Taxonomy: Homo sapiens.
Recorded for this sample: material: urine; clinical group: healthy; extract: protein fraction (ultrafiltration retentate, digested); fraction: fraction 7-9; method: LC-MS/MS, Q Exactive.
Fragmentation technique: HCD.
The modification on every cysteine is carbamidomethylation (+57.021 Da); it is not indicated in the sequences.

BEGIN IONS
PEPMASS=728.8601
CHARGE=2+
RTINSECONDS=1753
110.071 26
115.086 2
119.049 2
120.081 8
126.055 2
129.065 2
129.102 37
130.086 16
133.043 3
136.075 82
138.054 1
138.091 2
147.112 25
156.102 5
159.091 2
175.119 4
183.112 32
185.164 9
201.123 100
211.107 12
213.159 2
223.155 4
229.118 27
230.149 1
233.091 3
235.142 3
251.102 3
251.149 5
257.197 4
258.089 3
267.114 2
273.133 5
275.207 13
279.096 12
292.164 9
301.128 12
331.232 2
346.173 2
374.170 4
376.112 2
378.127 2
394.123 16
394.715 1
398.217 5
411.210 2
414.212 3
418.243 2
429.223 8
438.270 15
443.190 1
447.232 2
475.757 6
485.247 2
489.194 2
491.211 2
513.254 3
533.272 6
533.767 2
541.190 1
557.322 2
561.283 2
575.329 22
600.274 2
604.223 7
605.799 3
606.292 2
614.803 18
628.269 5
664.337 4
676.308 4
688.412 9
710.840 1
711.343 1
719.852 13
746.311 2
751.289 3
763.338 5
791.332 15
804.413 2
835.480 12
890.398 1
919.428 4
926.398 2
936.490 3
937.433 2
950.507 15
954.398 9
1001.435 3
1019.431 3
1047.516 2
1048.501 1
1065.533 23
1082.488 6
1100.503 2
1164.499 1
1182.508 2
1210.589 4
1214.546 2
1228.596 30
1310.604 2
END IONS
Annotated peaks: 147.112 = y1, 275.207 = y2, 438.270 = y3, 575.329 = y4, 688.412 = y5, 835.480 = y6, 418.243 = y6^2, 950.507 = y7, 475.757 = y7^2, 1065.533 = y8, 533.272 = y8^2, 1228.596 = y9, 614.803 = y9^2, 664.337 = y10^2, 229.118 = b2, 1182.508 = b9, 1310.604 = b10, 129.102 = y1-H2O, 130.086 = y1-NH3, 257.197 = y2-H2O, 1047.516 = y8-H2O, 1048.501 = y8-NH3, 1210.589 = y9-H2O, 605.799 = y9-H2O^2, 606.292 = y9-NH3^2, 211.107 = b2-H2O, 374.170 = b3-H2O, 489.194 = b4-H2O, 604.223 = b5-H2O, 751.289 = b6-H2O, 1001.435 = b8-H2O, 1164.499 = b9-H2O, 201.123 = a2, 719.852 = p-H2O^2, 223.155 = int(LH-CO), 251.102 = int(YD-CO), 251.149 = int(LH), 273.133 = int(HY-CO), 279.096 = int(YD), 292.164 = int(YK), 301.128 = int(HY), 378.127 = int(DDF), 394.123 = int(YDD), 398.217 = int(FLH), 414.212 = int(LHY), 429.223 = int(HYK), 491.211 = int(DDFL), 541.190 = int(YDDF), 561.283 = int(FLHY), 110.071 = imm. H, 120.081 = imm. F, 136.075 = imm. Y
Proposed peptide: EVYDDFLHYKK
Probability correct: 99%
Alternative assignments: nothing close
Mods: none | Calculated monoisotopic mass: 1455.7034 Da | Error: +1.5 ppm | Protein's organism: Homo sapiens | Order taken from the database: none